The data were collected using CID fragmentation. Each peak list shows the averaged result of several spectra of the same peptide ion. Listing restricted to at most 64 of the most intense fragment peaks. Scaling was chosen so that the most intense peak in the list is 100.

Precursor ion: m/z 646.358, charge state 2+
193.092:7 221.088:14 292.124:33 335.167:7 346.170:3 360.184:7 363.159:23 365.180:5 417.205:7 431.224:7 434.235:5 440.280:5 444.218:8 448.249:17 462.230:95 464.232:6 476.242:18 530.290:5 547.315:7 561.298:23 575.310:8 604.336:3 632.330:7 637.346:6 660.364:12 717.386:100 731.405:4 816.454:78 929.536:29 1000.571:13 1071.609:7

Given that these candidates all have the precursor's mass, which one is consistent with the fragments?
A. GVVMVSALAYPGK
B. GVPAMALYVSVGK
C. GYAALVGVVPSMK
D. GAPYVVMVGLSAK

C

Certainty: very strong, 99%
Marked peaks:
y7+	717.386
y4+	462.230
y8+	816.454
b3+	292.124
y9+	929.536
y5+	561.298
b4+	363.159
b5+	476.242
a5+	448.249
b2+	221.088
y10+	1000.571
y6+	660.364
b6+	575.310
y4-H2O+	444.218
a6+	547.315
b7+	632.330
y11+	1071.609
a2+	193.092
a4+	335.167
precursor-H2O++	637.346
y3+	365.180
b8+	731.405
a7+	604.336